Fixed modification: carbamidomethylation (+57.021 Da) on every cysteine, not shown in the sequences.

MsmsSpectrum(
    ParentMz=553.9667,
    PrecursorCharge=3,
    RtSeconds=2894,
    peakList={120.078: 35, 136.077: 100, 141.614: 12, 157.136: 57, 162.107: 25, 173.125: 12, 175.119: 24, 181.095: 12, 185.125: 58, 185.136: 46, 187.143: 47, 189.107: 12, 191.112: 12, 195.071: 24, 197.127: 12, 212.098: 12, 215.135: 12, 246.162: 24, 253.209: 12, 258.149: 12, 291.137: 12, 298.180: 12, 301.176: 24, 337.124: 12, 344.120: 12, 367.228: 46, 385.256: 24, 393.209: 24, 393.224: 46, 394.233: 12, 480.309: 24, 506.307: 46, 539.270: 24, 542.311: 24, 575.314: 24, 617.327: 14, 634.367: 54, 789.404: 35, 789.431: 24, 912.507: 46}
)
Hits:
1. ALLSIGGGGGDQQLFAR: 90%
Formula: C72H118N22O23
Monoisotopic mass: 1658.8740 Da
Mass error: +2.6 ppm
Explained intensity: 41%
Cleavages seen: 6 of 16
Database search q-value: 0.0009
Precursor neutral mass: 1658.878 Da
Fragment assignments: 120.078 imm. F | 157.136 a2 | 175.119 y1 | 185.125 b2 | 246.162 y2 | 258.149 internal SIG | 367.228 b4-H2O | 393.224 y3 | 394.233 y3 iso1 | 480.309 b5-H2O | 506.307 y4 | 617.327 y5-NH3 | 634.367 y5

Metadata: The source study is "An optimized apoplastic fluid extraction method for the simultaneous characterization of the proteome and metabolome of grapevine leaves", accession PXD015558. Taxon: Vitis vinifera. Experimental condition: material: leaf apoplastic fluid; extract: apoplastic proteins, methanol/ammonium acetate precipitated, in-gel trypsin digest. enzyme=trypsin. The measurements were made on TripleTOF 6600.